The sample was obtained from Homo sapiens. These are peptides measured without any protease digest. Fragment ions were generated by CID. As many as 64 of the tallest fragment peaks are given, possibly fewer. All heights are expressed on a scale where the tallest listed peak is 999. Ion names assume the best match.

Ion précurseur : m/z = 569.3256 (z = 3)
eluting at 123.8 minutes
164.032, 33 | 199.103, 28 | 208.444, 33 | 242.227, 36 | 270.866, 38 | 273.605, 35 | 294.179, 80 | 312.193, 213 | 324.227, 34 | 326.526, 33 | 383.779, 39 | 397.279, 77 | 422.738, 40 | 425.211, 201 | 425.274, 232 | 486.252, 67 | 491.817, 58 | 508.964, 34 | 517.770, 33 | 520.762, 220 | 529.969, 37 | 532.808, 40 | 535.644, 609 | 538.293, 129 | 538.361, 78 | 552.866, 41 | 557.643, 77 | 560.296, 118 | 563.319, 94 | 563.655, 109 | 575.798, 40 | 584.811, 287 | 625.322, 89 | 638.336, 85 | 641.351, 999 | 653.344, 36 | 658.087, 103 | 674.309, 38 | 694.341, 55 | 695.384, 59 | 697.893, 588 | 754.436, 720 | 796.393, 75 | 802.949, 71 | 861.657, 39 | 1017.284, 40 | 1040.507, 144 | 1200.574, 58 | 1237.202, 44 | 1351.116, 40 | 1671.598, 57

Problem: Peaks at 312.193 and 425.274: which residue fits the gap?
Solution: The separation is 113.081, consistent with leucine or isoleucine (L/I) at residue mass 113.084.

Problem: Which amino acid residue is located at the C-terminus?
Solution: Tyrosine, written Y.

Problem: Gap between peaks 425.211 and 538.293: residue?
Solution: Observed 113.082, residue mass 113.084, matched to leucine or isoleucine (L/I).

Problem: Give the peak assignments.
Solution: y_3 = 425.211; y_4 = 538.293; y_5 = 625.322; y_7 = 796.393; y_9 = 1040.507; y_9(2+) = 520.762; y_10(2+) = 584.811; y_11(2+) = 641.351; y_12(2+) = 697.893; y_13(2+) = 754.436; y_14(2+) = 802.949; y_14(3+) = 535.644; b_3 = 312.193; b_4 = 425.274; b_5 = 538.361; y_10-H2O(2+) = 575.798; b_3-H2O = 294.179; b_10-NH3(2+) = 532.808; a_4 = 397.279; precursor-H2O(3+) = 563.319; precursor-NH3(3+) = 563.655; internal-PLI = 324.227

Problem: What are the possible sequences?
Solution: TPLILKPFGNSISRY
P(correct): 99%